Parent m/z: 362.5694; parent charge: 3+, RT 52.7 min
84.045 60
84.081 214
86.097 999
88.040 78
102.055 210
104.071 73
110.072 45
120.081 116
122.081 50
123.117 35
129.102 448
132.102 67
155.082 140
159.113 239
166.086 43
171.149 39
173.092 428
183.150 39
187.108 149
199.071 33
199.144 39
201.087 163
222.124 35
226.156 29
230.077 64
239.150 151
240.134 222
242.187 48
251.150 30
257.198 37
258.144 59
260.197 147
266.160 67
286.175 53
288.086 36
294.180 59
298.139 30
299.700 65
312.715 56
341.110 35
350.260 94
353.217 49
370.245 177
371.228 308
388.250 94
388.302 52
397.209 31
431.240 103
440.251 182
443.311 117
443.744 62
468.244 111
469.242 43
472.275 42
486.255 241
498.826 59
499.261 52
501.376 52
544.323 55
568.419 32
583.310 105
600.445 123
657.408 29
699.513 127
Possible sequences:
1. AESVVVIKKL, 99%
PTMs: none; Chemical formula: C50H92N12O14; Theoretical neutral mass: 1084.6856 Da; Precursor error: +0.7 ppm; Share of listed intensity explained: 46%; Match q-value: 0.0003; Stretches of unproven order: A1-E2, S3-V4, I7-K8
Interpreted peaks: 84.045 immonium E-18, 84.081 immonium K-17, 86.097 immonium L/I, 102.055 immonium E, 132.102 y1, 173.092 a2, 201.087 b2, 242.187 y2-18, 260.197 y2, 286.175 internal-SVV, 350.260 y6(2+), 443.311 y8(2+), 468.244 b5-18, 486.255 b5, 498.826 y9-18(2+), 501.376 y4, 600.445 y5, 699.513 y6

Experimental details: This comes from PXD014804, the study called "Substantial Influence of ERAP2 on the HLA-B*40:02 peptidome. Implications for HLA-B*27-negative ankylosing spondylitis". Source species: Homo sapiens. Conditions of this sample: strain: HMy2.C1R transfected with HLA-B*40:02; material: B lymphoblastoid cells; extract: HLA class I-bound peptides (W6/32 immunoaffinity, acid elution). Which protease was used? None; the peptides were measured undigested. Setup: Q Exactive, HCD.